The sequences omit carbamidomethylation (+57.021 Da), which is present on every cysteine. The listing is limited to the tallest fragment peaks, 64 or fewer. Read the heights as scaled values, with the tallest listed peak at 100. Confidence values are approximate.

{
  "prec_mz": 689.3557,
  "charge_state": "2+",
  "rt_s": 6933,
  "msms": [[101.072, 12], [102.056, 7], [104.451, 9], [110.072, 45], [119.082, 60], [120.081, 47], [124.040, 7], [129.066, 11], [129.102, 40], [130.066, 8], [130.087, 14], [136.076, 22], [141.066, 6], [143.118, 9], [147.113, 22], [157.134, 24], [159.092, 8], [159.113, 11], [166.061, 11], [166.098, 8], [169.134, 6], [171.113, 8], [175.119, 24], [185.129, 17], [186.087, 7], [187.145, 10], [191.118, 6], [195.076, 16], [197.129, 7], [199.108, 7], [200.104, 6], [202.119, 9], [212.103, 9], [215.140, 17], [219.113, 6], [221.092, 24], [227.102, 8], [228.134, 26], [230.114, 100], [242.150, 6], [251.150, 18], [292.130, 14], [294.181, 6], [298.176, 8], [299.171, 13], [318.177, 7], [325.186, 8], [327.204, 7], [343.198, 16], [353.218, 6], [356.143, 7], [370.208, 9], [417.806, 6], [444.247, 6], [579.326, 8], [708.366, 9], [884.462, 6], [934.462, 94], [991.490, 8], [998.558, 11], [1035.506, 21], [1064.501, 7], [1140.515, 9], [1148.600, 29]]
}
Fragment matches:
175.12,y1
579.33,y5
708.37,y6
934.46,y8
1035.51,y9
1148.60,y10
230.11,b2
343.20,b3
444.25,b4
212.10,b2-18
325.19,b3-18
202.12,a2
242.15,internal AVA
356.14,internal PEE
101.07,Imm-Q
102.06,Imm-E
136.08,Imm-Y
Candidate peptides:
- TQLTPEEYAVAR, firm, 99%
PTMs: none
Formula: C60H96N16O21
Calculated mass: 1376.6936 Da
Mass error: +2.4 ppm
Explained intensity: 38%
Backbone bonds with an ion: 6 of 11
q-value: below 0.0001
From protein: Peptide methionine sulfoxide reductase MsrB (msrB, A0ABR4RKE4)
Species: Bordetella bronchiseptica
Measured neutral mass: 1376.697 Da

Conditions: Source species: Bordetella bronchiseptica. Sample conditions: material: cells; medium: Stainer-Scholte medium. Digestion protease: trypsin. The experiment used Q Exactive as its mass spectrometer.